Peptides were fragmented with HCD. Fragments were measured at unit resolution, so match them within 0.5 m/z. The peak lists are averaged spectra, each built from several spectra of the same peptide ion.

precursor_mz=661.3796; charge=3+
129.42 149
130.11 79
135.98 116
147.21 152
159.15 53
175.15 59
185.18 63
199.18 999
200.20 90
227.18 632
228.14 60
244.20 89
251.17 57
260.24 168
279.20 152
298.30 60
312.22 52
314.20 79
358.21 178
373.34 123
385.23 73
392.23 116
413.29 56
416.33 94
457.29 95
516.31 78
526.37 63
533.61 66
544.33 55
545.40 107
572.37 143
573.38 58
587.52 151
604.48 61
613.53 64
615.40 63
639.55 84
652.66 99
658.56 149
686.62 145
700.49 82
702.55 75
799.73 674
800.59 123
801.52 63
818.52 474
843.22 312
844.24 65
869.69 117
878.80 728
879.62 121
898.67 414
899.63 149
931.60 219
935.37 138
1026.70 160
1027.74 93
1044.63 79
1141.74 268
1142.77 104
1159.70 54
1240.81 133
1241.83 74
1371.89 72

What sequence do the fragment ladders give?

Converting the precursor at m/z 661.3796 (3+) to neutral mass gives 1981.117 Da.

y ions, from the C-terminus, starting at water plus a proton (19.018):
y1 147.21: +128.19 = K/Q
y2 260.24: +113.03 = L/I
y3 373.34: +113.10 = L/I
y5 587.52: +214.18 = perhaps D + V, or L/I + T (order unknown)
y6 702.55: +115.03 = D
y8 898.67: +196.12 = perhaps P + V (order unknown)
y9 1026.70: +128.03 = K/Q
y10 1141.74: +115.04 = D
y11 1240.81: +99.07 = V
y12 1371.89: +131.08 = M
Beyond the last y ion, up to the whole peptide (MH+): 610.23 = an open gap

Start at 1.007 (a proton) and follow the b series from the N-terminus:
b2 227.18: +226.17 = perhaps E + P, or L/I + L/I (order unknown)
b3 298.30: +71.12 = A
b4 385.23: +86.93 = S

Across the two ladders, b 385.23 to the complement of y 1371.89: 226.01 = perhaps E + P, or L/I + L/I (order unknown)

These singly charged ions give only part of the sequence: <226.17>AS<226.01>MVD(K/Q)<196.12>D<214.18>LL(K/Q). Read L as L or I.

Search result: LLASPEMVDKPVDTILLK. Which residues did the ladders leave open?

The gap of 226.17 is LL, calculated 226.168.
The gap of 226.01 is PE, calculated 226.095.
The gap of 196.12 is PV, calculated 196.121.
The gap of 214.18 is TI, calculated 214.132.
Whole peptide: calculated 1981.117 Da, measured 1981.117.

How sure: high, 99%
Interpreted peaks: 147.21 = y1 +K, 260.24 = y2 +L, 373.34 = y3 +L, 587.52 = y5 +TI, 702.55 = y6 +D, 898.67 = y8 +PV, 1026.70 = y9 +K, 1141.74 = y10 +D, 1240.81 = y11 +V, 1371.89 = y12 +M, 686.62 = y12 2+, 799.73 = y14 2+ +PE, 843.22 = y15 2+ +S, 878.80 = y16 2+ +A, 935.37 = y17 2+ +L, 227.18 = b2 +LL, 298.30 = b3 +A, 385.23 = b4 +S, 130.11 = y1-NH3, 869.69 = y16-H2O 2+, 199.18 = a2, 899.63 = y8 M+1, 1027.74 = y9 M+1, 1142.77 = y10 M+1, 1241.83 = y11 M+1